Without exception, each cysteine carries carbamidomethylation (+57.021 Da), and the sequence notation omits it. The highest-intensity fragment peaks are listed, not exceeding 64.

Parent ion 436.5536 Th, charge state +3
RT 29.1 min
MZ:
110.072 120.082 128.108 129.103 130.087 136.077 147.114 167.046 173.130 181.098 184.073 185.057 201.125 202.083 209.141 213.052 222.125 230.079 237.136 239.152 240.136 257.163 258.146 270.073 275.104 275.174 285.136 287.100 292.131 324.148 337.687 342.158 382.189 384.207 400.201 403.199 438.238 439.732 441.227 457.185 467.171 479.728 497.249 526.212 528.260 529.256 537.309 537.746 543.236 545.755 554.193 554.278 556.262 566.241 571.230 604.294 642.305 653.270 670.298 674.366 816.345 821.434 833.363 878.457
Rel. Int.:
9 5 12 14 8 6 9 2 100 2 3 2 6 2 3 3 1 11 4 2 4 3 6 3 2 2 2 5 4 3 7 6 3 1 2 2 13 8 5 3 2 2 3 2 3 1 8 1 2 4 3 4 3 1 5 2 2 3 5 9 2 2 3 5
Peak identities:
| m/z | ion |
|---|---|
| 147.11 | y1 +K |
| 275.17 | y2 +Q |
| 438.24 | y3 +Y |
| 537.31 | y4 +V |
| 674.37 | y5 +H |
| 337.69 | y5++ |
| 821.43 | y6 +F |
| 878.46 | y7 +G |
| 439.73 | y7++ |
| 497.25 | y8++ +D |
| 201.13 | b2 +SI |
| 129.10 | y1-H2O |
| 130.09 | y1-NH3 |
| 257.16 | y2-H2O |
| 258.15 | y2-NH3 |
| 545.76 | y9-NH3++ |
| 173.13 | a2 |
| 202.08 | int(ND-CO) |
| 209.14 | int(HV-CO) |
| 230.08 | int(ND) |
| 237.14 | int(HV) |
| 285.14 | int(FH) |
| 287.10 | int(NDG) |
| 292.13 | int(YQ) |
| 342.16 | int(GFH) |
| 384.21 | int(FHV) |
| 400.20 | int(HVY) |
| 441.23 | int(GFHV) |
| 457.19 | int(DGFH) |
| 528.26 | int(HVYQ) |
| 110.07 | imm(H) |
| 120.08 | imm(F) |
| 136.08 | imm(Y) |
Leading candidate: SINDGFHVYQK [firm]
PTMs: none | Calculated monoisotopic mass: 1306.6306 Da | Precursor error: +6.4 ppm | Share of listed intensity explained: 76% | Precursor neutral mass: 1306.639 Da | Stretches of unproven order: S1-I2

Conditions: Sample source (organism): Homo sapiens. Acquired with HCD fragmentation.